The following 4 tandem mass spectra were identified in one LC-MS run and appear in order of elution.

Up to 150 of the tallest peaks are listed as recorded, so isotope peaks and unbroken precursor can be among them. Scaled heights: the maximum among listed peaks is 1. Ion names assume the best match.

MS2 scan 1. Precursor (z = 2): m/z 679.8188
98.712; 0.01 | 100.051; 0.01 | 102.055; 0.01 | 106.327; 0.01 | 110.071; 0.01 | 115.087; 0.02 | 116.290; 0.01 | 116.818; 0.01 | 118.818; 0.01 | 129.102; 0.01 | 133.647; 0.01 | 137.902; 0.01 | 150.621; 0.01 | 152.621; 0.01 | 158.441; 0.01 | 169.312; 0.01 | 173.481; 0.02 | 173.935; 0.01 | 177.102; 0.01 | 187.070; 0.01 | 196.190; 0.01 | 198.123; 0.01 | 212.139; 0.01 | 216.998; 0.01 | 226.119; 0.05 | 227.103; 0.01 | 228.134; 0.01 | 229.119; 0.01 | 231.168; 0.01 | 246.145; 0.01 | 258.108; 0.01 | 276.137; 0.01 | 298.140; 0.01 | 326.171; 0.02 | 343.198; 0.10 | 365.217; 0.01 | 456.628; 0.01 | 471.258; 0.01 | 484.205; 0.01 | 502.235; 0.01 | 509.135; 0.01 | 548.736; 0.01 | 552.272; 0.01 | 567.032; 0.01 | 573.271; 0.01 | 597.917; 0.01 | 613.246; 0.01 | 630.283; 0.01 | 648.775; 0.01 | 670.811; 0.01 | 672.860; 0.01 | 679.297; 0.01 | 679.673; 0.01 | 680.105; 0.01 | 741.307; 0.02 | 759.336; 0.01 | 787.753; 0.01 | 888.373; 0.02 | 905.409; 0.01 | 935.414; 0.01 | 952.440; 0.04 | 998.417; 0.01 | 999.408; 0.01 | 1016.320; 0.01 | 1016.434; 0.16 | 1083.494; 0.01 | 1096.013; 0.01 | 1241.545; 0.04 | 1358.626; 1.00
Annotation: [(102.06, "E immonium"), (212.14, "b2-CH4SO"), (228.13, "y2-H2O"), (229.12, "y2-NH3"), (246.15, "y2"), (258.11, "int. EAG"), (276.14, "b2"), (298.14, "int. PEA"), (326.17, "y3-NH3"), (343.20, "y3"), (471.26, "y4"), (484.21, "int. EEQP"), (502.24, "b4"), (548.74, "b10-NH3 2+"), (573.27, "b5"), (613.25, "int. PEAGEE"), (630.28, "b6"), (670.81, "precursor-H2O 2+"), (759.34, "b7"), (888.37, "b8"), (952.44, "b9-CH4SO"), (998.42, "b9-H2O"), (999.41, "b9-NH3"), (1016.43, "b9"), (1083.49, "y10"), (1241.55, "b11"), (1358.63, "precursor")]
Possible sequences:
1) KM[+15.9949]PEAGEEQPQV | 0.90
Calculated monoisotopic mass: 1357.6184 Da; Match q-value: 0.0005; Residues the ladder does not order: K1-M2, P3-E4

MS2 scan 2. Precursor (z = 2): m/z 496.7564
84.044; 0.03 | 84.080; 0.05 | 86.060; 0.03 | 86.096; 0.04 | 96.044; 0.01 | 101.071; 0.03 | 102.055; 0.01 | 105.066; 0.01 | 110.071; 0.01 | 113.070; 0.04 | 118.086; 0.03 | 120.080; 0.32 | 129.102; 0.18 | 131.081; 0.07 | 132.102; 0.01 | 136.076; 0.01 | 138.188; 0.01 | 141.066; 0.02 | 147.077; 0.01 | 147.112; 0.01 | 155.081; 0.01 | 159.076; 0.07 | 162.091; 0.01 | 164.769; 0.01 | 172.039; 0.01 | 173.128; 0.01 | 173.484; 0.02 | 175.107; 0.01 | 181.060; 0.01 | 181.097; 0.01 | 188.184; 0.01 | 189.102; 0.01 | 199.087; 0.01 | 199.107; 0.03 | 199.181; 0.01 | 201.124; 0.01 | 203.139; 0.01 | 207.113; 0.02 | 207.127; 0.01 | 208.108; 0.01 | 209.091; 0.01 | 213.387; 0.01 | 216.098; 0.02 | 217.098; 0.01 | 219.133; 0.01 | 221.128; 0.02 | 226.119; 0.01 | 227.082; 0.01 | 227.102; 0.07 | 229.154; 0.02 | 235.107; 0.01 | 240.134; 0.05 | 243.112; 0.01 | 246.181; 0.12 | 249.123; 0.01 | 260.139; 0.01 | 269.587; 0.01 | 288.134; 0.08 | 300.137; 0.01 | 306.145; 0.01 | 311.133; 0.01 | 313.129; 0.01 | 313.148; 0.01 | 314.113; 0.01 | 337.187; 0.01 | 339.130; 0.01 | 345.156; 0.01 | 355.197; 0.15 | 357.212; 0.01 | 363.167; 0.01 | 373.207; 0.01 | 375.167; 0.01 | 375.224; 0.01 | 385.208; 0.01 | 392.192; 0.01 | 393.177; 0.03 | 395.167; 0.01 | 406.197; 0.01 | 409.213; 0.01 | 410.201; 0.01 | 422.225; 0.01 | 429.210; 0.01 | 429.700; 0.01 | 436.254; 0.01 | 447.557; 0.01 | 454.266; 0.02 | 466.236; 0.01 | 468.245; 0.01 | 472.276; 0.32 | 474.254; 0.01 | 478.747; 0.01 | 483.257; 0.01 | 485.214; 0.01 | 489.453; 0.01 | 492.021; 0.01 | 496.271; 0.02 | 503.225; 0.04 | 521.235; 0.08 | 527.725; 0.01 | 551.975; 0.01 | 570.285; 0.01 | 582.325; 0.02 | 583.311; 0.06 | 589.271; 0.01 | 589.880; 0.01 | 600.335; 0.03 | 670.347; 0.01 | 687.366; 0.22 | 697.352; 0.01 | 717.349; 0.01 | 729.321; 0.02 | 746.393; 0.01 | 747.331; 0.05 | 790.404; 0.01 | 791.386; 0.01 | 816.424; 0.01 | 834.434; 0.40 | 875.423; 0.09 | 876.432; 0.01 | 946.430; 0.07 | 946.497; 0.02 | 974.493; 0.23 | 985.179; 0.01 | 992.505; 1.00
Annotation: [(84.04, "E-H2O immonium"), (84.08, "K-NH3 immonium"), (101.07, "Q immonium"), (102.06, "E immonium"), (118.09, "y1"), (120.08, "F immonium"), (131.08, "a2"), (141.07, "b2-H2O"), (159.08, "b2"), (199.11, "int. PE-CO"), (207.11, "int. FS-CO"), (209.09, "int. PE-H2O"), (216.10, "int. SQ"), (217.10, "int. FS-H2O"), (221.13, "int. TF-CO"), (226.12, "int. QP"), (227.10, "int. PE"), (229.15, "y2-NH3"), (235.11, "int. FS"), (246.18, "y2"), (249.12, "int. TF"), (288.13, "b3-H2O"), (306.15, "b3"), (313.15, "int. SQP"), (337.19, "int. PEK-H2O"), (345.16, "int. FSQ-H2O"), (355.20, "int. PEK"), (357.21, "y3-H2O"), (363.17, "int. FSQ"), (375.17, "b4-H2O"), (375.22, "y3"), (393.18, "b4"), (429.21, "b8-H2O 2+"), (429.70, "b8-NH3 2+"), (454.27, "y4-H2O"), (468.25, "y8 2+"), (472.28, "y4"), (483.26, "int. QPEK"), (503.23, "b5-H2O"), (521.24, "b5"), (582.33, "y5-H2O"), (583.31, "y5-NH3"), (600.34, "y5"), (670.35, "y6-NH3"), (687.37, "y6"), (729.32, "b7-H2O"), (747.33, "b7"), (816.42, "y7-H2O"), (834.43, "y7"), (875.42, "b8"), (876.43, "b8 iso1"), (992.51, "precursor")]
Possible sequences:
1) GTFSQPEKV | 0.99
Calculated monoisotopic mass: 991.4975 Da; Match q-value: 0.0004; Residues the ladder does not order: none

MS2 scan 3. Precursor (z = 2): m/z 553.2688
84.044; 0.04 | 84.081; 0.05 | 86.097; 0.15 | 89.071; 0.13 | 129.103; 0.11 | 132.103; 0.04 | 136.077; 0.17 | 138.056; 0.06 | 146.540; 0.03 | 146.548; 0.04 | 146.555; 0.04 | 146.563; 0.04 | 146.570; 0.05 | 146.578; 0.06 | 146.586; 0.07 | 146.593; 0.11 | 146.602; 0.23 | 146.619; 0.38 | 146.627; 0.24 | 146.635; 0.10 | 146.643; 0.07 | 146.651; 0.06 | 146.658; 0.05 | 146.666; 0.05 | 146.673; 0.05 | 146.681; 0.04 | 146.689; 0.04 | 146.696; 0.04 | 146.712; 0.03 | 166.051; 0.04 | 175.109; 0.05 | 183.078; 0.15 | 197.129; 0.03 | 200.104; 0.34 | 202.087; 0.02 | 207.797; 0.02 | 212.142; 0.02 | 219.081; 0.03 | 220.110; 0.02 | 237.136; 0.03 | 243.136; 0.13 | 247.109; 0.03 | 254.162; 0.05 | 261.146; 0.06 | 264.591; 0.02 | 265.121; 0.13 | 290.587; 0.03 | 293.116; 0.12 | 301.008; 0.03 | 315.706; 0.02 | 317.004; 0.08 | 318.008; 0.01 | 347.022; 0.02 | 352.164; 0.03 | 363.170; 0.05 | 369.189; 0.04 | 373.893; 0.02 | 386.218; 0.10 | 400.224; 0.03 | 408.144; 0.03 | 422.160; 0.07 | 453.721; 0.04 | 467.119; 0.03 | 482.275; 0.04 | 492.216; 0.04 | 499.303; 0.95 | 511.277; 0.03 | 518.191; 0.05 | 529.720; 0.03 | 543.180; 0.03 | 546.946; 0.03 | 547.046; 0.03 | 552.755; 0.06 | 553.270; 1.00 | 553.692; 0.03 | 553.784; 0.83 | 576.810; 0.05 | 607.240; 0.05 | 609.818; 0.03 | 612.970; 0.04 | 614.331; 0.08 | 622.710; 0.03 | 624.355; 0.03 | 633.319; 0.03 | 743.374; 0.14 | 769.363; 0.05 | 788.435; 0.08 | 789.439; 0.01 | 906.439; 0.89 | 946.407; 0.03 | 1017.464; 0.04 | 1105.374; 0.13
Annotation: [(84.04, "E-H2O immonium"), (86.10, "L/I immonium"), (132.10, "y1"), (136.08, "Y immonium"), (183.08, "b2-NH3"), (200.10, "b2"), (254.16, "int. PR"), (265.12, "int. YE-CO"), (293.12, "int. YE"), (363.17, "b3"), (369.19, "int. DPR"), (408.14, "int. YED"), (453.72, "y7 2+"), (482.28, "y4-NH3"), (492.22, "b4"), (499.30, "y4"), (553.27, "precursor 2+"), (607.24, "b5"), (614.33, "y5"), (743.37, "y6"), (906.44, "y7"), (1017.46, "y8-NH3")]
Possible sequences:
1) AQYEDPRNL | 0.99
Calculated monoisotopic mass: 1104.5200 Da; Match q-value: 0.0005; Residues the ladder does not order: A1-Q2, P6-N8

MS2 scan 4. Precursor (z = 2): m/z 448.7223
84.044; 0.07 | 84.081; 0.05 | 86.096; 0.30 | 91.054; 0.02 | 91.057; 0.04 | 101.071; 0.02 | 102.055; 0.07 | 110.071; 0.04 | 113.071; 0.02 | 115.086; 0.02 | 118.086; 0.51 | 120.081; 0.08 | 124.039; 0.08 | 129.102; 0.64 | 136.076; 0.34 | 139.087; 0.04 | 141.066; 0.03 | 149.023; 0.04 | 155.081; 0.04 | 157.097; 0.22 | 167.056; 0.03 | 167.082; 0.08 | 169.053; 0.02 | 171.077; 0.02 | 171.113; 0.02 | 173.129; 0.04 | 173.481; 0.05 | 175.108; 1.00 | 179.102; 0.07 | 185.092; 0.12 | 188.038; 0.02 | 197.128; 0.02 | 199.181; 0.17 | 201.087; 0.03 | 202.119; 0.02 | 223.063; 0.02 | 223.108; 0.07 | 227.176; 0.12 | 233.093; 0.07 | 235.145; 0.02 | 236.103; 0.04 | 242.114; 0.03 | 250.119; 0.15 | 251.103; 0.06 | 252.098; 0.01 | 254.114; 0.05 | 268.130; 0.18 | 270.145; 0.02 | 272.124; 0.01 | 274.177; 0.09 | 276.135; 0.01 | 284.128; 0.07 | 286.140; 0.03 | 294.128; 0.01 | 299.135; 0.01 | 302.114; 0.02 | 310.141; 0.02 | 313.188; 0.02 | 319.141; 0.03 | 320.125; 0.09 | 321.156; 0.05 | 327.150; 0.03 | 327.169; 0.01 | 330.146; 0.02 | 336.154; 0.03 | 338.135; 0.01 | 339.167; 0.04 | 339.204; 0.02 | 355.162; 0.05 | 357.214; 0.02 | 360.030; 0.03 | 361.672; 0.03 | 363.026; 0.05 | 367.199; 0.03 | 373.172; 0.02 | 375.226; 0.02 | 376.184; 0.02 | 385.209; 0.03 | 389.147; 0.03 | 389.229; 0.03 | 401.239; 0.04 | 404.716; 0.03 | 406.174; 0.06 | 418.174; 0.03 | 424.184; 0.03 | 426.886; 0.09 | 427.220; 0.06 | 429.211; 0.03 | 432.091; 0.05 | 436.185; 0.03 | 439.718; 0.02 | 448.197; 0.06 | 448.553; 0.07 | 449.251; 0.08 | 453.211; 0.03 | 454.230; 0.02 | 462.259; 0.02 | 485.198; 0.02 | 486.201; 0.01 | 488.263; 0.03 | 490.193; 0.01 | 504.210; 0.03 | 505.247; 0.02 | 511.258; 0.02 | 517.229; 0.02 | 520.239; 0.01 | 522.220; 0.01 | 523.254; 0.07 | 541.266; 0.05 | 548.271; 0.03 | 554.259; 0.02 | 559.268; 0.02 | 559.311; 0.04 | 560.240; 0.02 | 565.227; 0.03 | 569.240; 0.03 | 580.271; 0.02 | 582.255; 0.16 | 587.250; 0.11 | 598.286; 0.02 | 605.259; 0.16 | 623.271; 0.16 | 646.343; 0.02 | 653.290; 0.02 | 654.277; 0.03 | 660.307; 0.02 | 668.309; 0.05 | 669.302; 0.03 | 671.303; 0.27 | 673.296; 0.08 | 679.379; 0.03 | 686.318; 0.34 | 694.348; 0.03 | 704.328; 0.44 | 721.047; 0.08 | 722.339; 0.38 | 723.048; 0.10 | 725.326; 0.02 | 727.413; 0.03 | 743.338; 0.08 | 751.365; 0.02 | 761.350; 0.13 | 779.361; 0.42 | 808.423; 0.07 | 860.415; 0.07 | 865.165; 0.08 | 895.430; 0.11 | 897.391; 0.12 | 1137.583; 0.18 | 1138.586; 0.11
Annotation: [(118.09, "y1"), (136.08, "Y immonium"), (157.10, "y2-H2O"), (175.11, "y2"), (223.11, "a2"), (233.09, "b2-H2O"), (251.10, "b2"), (254.11, "int. SSP-H2O"), (268.13, "int. PST-H2O"), (272.12, "int. SSP"), (274.18, "y3"), (286.14, "int. PST"), (310.14, "a3"), (320.13, "b3-H2O"), (338.14, "b3"), (357.21, "y4-H2O"), (373.17, "int. SPST"), (375.23, "y4"), (385.21, "int. PSTV"), (439.72, "precursor-H2O 2+"), (462.26, "y5"), (504.21, "b5-H2O"), (522.22, "b5"), (559.31, "y6"), (605.26, "b6-H2O"), (623.27, "b6"), (646.34, "y7"), (694.35, "a7"), (704.33, "b7-H2O"), (722.34, "b7"), (751.37, "a8"), (761.35, "b8-H2O"), (779.36, "b8")]
Possible sequences:
1) YSSPSTVGV | 0.99
Calculated monoisotopic mass: 895.4287 Da; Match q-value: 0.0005; Residues the ladder does not order: Y1-S2

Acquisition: Sample from Homo sapiens. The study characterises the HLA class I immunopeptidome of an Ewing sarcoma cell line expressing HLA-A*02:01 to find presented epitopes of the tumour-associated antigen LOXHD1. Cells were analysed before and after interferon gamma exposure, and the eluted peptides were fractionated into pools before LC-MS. Sample conditions: run type: fraction series; strain: SK-N-MC expressing HLA-A*02:01; material: cells; health: Ewing sarcoma; treatment: untreated; extract: HLA class I peptides (bb7.2 immunoprecipitation); fraction: 2. Protease: none. The mass spectrometer used for acquisition was Orbitrap Fusion.